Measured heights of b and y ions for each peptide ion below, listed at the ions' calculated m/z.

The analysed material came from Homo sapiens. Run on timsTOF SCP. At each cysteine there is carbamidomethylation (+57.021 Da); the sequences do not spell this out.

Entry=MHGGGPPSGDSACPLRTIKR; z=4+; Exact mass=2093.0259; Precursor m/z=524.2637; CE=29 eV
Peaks
269.107/34% b2|269.116/45% b6^2|317.642/56% b7^2|326.128/26% b3|383.150/30% b4|416.298/27% y3|440.171/100% b5|442.295/19% y7^2|522.311/74% y8^2|537.224/48% b6
557.829/58% y9^2|601.345/94% y10^2|606.232/6% b13^2|658.859/54% y11^2|687.370/69% y12^2|730.886/47% y13^2|779.412/39% y14^2|883.584/44% y7

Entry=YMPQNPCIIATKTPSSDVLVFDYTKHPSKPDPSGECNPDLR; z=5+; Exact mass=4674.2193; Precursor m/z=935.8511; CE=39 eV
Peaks
288.203/66% y2|295.111/68% b2|500.283/55% y4|520.222/24% b4|572.756/63% y10^2|614.326/100% y5|634.265/25% b5|678.796/46% y12^2|709.352/23% b12^2|774.356/23% y6
834.886/62% y15^2|851.918/47% b15^2|903.399/68% y7|960.420/7% y8|1144.505/92% y10

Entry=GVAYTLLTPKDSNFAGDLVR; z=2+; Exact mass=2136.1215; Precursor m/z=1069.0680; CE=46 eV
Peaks
387.271/69% y3|492.245/53% b5|559.320/100% y5|605.329/77% b6|718.413/38% b7|777.425/10% y7|819.461/14% b8|891.468/76% y8|1093.527/31% y10